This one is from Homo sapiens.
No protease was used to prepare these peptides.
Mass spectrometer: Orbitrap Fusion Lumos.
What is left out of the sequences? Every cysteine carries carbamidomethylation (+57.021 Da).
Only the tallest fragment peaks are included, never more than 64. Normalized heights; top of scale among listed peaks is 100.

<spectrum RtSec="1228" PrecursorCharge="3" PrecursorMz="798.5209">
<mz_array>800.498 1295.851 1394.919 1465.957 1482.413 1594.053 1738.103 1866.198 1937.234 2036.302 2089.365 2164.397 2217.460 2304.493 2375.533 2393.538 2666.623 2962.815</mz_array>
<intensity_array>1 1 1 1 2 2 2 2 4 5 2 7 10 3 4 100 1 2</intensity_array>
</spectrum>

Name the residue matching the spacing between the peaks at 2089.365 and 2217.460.
Observed 128.095, residue mass 128.095, matched to lysine (K).

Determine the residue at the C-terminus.
Alanine, A.

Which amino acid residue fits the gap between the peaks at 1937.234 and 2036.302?
They sit 99.068 apart, and that matches valine (V) (residue mass 99.068).

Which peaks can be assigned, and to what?
800.498 y8, 1738.103 y17, 1866.198 y18 +K, 1937.234 y19 +A, 2036.302 y20 +V, 2164.397 y21 +K, 1295.851 b12, 1394.919 b13 +V, 1465.957 b14 +A, 1594.053 b15 +K, 2089.365 b20, 2217.460 b21 +K, 2304.493 b22 +S, 2393.538 parent

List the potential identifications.
* TKKVAKSPKKAKVAKPKKAAKSA | 0.99

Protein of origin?
Histone H1.2 (H1-2, P16403), residues 167 to 189.